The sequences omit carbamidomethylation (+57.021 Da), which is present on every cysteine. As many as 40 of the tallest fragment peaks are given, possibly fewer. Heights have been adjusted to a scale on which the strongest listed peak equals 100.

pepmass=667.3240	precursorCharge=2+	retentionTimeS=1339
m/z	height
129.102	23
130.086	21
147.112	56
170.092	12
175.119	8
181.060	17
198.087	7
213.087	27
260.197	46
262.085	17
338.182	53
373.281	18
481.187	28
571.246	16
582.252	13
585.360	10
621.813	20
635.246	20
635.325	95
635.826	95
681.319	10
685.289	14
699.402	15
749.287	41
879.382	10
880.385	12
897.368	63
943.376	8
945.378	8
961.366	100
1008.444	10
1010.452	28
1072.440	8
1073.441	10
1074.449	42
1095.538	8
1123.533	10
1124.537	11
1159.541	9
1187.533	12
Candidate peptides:
* M[Oxidation]RTDDNPDIIK - very high, 99%
Mods: oxidation on M1
Elemental formula: C54H92N16O21S
Calculated mass: 1332.6344 Da
Error: -0.7 ppm
Cleavages seen: 5 of 10
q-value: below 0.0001
Order taken from the database: M1-D5, P7-D8
Identified fragments:
- 147.112: y(1) +K
- 260.197: y(2) +I
- 373.281: y(3) +I
- 585.360: y(5) +PD
- 699.402: y(6) +N
- 635.246: b(5)
- 749.287: b(6) +N
- 961.366: b(8) +PD
- 481.187: b(8)²⁺
- 1074.449: b(9) +I
- 1187.533: b(10) +I
- 129.102: y(1)-H2O
- 130.086: y(1)-NH3
- 571.246: b(5)-CH4SO
- 685.289: b(6)-CH4SO
- 897.368: b(8)-CH4SO
- 1010.452: b(9)-CH4SO
- 1123.533: b(10)-CH4SO
- 1159.541: a(10)
- 635.325: precursor-CH4SO²⁺
- 213.087: int(PD)
- 635.826: precursor-CH4SO²⁺ iso1
- 1124.537: b(10)-CH4SO iso1

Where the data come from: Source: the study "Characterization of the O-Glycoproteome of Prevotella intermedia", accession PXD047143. The sample is from Prevotella intermedia ATCC 25611 = DSM 20706. Sample conditions: strain: ATCC 25611. The proteins were cleaved with trypsin. For these measurements the instrument was Orbitrap Fusion Lumos.